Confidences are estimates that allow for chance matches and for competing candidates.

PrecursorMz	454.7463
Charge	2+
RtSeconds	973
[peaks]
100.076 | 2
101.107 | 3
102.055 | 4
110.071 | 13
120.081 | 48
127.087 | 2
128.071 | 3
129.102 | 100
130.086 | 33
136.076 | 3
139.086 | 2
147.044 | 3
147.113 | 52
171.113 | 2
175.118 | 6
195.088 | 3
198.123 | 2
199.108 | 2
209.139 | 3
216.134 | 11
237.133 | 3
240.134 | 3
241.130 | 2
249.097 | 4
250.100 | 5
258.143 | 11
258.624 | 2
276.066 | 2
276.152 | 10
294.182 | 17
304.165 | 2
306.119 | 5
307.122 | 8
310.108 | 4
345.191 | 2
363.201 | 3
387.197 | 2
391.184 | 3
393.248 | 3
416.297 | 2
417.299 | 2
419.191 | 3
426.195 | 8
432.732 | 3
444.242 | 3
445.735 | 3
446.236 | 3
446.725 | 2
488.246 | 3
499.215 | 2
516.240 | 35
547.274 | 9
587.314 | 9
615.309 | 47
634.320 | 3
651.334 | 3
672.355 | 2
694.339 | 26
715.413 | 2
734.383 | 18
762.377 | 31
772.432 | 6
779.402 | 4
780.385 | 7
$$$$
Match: TREEVFK
P(correct): 0.98
Modifications: none; Formula: C40H65N11O13; Monoisotopic mass: 907.4763 Da; Mass error: +1.9 ppm; Cleavages seen: 5 of 6; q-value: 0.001; Neutral mass: 907.478 Da; Order taken from the database: T1-R2
What each peak is:
y1-18 129.10
y1 147.11
F immonium 120.08
b5 615.31
b4 516.24
y1-17 130.09
b6 762.38
a6 734.38
y2 294.18
a5 587.31
E immonium 102.06
a4 488.25
y3 393.25
precursor-17^2 446.24
y5 651.33
precursor-18^2 445.74
K immonium 101.11
b3 387.20
b2-17 241.13
b4^2 258.62
b4-17 499.22

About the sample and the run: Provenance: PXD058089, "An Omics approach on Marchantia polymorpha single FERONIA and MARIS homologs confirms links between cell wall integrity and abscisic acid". Material from Marchantia polymorpha was analysed. Sample details: run type: fraction series; material: thallus with rhizoids; pooled conditions: Tak-1, Tak-2, Mpfer-1, Mpmri-1; extract: strong cation exchange fractionation; fraction: SCX fraction 8. Digestion enzyme: trypsin. Acquired on Q Exactive Plus with HCD.